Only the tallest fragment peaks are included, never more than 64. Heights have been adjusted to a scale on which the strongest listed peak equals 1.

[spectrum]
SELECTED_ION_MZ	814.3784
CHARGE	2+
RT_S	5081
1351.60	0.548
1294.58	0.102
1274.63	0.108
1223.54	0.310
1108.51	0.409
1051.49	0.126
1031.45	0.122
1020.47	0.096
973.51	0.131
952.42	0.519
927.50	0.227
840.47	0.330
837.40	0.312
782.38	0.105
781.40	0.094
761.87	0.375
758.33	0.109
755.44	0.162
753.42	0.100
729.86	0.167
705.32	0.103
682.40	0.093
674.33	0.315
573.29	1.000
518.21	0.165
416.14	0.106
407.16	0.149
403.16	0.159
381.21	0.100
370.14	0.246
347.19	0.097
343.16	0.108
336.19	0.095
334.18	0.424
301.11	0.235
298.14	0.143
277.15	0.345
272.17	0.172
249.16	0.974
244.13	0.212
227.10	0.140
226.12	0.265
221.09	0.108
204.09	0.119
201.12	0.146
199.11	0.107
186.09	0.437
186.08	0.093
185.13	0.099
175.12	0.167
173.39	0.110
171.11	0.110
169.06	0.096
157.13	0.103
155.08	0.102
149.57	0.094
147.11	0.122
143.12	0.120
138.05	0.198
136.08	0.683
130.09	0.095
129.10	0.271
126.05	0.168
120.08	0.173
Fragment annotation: no ion series assigned
Putative IDs: unknown
Neutral mass: 1626.742 Da

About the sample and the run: Experimental condition: organism: human gut microbiota; material: fecal microbes (stool). The digest was prepared with trypsin. The instrument in this experiment was Orbitrap Fusion; ions were fragmented by HCD.